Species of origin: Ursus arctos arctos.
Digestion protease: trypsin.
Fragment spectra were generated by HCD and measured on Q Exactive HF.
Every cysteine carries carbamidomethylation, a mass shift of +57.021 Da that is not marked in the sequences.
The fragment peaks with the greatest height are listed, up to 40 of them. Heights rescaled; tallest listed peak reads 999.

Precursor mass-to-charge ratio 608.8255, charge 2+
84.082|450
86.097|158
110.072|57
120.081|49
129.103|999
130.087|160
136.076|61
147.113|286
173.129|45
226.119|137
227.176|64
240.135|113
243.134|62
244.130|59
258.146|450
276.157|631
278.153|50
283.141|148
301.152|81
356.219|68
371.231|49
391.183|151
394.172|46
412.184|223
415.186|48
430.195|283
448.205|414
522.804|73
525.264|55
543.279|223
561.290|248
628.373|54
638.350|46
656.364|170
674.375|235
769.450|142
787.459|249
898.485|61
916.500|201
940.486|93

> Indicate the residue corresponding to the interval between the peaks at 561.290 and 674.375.
The distance between the peaks is 113.085, which fits the residue mass of leucine or isoleucine (L/I), 113.084.

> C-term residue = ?
Lysine, symbol K.

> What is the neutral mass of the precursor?
The neutral mass is 1215.636 Da, from (m/z − 1.00728) × 2.

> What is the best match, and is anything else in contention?
GDKELLIGN(+0.98)EK
Match confidence: 99%
Also possible: n/a

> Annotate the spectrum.
84.082 = immonium K-NH3; 86.097 = immonium L/I; 129.103 = y1-H2O; 130.087 = y1-NH3; 147.113 = y1; 227.176 = internal LL; 243.134 = internal EL; 244.130 = internal DK; 258.146 = y2-H2O; 276.157 = y2; 283.141 = b3-H2O; 301.152 = b3; 356.219 = internal ELL; 371.231 = internal KEL; 391.183 = y3; 412.184 = b4-H2O; 415.186 = internal IGN(+0.98)E; 430.195 = b4; 448.205 = y4; 522.804 = y9^2; 525.264 = b5-H2O; 543.279 = b5; 561.290 = y5; 628.373 = a6; 638.350 = b6-H2O; 656.364 = b6; 674.375 = y6; 769.450 = b7; 787.459 = y7; 898.485 = y8-H2O; 916.500 = y8

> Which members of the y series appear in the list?
y1, y2, y3, y4, y5, y6, y7, y8 and y9.

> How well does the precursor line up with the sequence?
The calculated m/z equals 608.8246; accordingly, the error equals +1.4 ppm.